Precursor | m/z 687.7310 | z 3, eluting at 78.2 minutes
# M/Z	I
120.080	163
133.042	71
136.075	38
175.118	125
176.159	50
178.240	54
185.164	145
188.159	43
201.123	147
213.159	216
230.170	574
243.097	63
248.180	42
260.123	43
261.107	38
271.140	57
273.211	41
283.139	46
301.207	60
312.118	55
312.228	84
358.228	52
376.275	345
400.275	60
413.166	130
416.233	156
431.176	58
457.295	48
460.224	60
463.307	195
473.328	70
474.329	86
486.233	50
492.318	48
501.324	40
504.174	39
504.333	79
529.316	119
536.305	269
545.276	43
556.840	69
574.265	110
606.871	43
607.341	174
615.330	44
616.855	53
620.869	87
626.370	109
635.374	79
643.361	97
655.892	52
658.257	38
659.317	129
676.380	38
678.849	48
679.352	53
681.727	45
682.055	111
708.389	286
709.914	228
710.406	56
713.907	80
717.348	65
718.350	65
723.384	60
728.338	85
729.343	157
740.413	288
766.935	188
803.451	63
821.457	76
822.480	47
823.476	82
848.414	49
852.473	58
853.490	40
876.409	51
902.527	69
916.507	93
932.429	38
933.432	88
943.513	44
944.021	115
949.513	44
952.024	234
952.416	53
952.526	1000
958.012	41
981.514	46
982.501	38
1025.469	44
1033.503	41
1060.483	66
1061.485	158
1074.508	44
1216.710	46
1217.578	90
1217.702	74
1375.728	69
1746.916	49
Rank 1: (tmt)-GEIPK(tmt)EQWMQK(tmt)
Chance of being right: 99%
Mods: a TMT 6/10/11-plex tag on the N-terminus, a TMT 6/10/11-plex tag on K5 and a TMT 6/10/11-plex tag on K11 | Elemental formula: C85[13C]12H156N19[15N]3O24S | Monoisotopic mass: 2060.1697 Da | Precursor mass error: +0.7 ppm | Intensity explained: 23% | Backbone bonds with an ion: 9 of 10 | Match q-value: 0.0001 | Order not shown by the fragments: G1-E2
Peak assignments:
tag ion: 230.17
y_1: 376.28
b_2: 416.23
b_5^2: 492.32
a_3: 501.32
y_2: 504.33
b_3: 529.32
b_6^2: 556.84
b_7^2: 620.87
b_4: 626.37
y_3: 635.37
precursor-H2O^3: 681.73
precursor-NH3^3: 682.06
b_8^2: 713.91
y_8^2: 766.94
y_4: 821.46
y_9^2: 823.48
y_5: 949.51

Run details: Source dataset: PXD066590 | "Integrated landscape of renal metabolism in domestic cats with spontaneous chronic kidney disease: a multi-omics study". Sample from Felis catus. Conditions of this sample: material: kidney cortex. The digesting enzyme was trypsin. Note that the instrument was Orbitrap Fusion Lumos.